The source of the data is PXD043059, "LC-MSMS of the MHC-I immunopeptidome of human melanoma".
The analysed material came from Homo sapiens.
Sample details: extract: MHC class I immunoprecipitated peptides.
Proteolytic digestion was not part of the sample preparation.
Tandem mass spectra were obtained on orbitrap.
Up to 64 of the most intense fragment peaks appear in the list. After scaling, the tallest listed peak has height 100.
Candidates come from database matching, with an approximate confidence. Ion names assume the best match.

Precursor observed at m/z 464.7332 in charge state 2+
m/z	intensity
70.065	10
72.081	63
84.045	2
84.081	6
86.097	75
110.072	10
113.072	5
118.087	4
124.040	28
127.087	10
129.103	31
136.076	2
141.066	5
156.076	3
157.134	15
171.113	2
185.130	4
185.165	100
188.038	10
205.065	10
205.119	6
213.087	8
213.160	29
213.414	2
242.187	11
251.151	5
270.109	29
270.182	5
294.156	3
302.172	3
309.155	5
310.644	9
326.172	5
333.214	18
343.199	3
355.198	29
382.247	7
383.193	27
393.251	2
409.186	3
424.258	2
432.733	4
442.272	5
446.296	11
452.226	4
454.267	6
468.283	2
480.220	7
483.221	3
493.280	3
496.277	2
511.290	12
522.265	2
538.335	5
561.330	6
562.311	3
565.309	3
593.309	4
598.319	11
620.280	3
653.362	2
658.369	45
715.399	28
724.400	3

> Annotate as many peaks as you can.
mz,ion
382.247,y3 +HLL
538.335,y5 +GV
653.362,y6 +D
724.400,y7 +A
205.065,b2 +GM[Oxidation]
141.066,b2-CH4SO
483.221,b6-CH4SO
620.280,b7-CH4SO
432.733,precursor-CH4SO++
294.156,internal GVH
409.186,internal DGVH
72.081,imm(V)
86.097,imm(L/I)
110.072,imm(H)

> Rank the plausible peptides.
GM[Oxidation]ADGVHLL - secure
Another precursor seems to contribute: VLGPDLKSV (2+), giving y1 118.087, y2 205.119, b2 213.160, b3 270.182, y3 333.214, y4 446.296, y7 715.399